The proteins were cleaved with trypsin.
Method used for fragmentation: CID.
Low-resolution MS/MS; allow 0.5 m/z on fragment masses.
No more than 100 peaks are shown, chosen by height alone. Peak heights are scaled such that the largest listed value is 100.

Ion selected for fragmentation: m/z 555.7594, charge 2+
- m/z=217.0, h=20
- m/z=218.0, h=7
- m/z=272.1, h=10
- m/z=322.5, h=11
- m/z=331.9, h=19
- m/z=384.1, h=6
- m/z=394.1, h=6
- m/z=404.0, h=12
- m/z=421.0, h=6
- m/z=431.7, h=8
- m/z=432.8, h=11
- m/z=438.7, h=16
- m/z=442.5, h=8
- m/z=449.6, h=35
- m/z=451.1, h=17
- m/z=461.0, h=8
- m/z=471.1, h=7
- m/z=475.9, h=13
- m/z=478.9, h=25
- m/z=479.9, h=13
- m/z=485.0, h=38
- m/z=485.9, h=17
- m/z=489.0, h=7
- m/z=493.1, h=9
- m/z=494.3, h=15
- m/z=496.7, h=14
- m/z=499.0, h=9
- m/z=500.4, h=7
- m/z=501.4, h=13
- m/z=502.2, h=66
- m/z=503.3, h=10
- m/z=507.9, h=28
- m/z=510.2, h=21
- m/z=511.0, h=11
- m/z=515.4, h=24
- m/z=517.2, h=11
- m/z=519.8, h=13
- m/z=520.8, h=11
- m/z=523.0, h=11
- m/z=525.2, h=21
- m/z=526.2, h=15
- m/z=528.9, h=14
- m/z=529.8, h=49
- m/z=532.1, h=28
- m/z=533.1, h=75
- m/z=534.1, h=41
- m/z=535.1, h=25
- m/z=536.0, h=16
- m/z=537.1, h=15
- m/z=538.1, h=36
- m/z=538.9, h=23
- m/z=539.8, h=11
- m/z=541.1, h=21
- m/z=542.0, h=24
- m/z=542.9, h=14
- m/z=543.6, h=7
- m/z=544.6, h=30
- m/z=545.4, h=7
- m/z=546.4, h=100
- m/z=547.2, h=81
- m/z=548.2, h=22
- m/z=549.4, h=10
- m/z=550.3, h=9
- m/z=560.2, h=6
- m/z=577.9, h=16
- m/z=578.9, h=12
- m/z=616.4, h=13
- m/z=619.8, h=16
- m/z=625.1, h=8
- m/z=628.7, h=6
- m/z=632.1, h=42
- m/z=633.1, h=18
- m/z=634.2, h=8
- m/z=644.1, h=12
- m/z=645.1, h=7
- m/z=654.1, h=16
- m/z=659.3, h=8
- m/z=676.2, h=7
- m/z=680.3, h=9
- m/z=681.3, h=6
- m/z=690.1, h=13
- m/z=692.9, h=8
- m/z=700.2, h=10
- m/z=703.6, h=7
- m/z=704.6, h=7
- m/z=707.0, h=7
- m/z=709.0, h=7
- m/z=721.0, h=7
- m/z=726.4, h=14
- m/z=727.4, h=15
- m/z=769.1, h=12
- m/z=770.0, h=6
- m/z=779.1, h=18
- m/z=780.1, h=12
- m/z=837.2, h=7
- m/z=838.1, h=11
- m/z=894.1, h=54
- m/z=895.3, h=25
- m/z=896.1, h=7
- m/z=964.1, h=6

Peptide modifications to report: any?
No, none.

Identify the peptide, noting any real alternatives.
TDDFVEWAK
How sure: 99%

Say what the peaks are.
* 217.0 = b2
* 331.9 = b3
* 404.0 = y3
* 461.0 = b4-H2O
* 478.9 = b4
* 533.1 = y4
* 546.4 = p-H2O++
* 560.2 = b5-H2O
* 577.9 = b5
* 632.1 = y5
* 633.1 = y5 isotope
* 707.0 = b6
* 779.1 = y6
* 780.1 = y6 isotope
* 894.1 = y7
* 895.3 = y7 isotope
* 964.1 = b8

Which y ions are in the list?
y3, y4, y5, y6 and y7.

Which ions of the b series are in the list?
b2, b3, b4, b5, b6 and b8.

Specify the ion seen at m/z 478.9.
The peak at m/z 478.9 is b4: the first 4 residues (TDDF), charge 1+.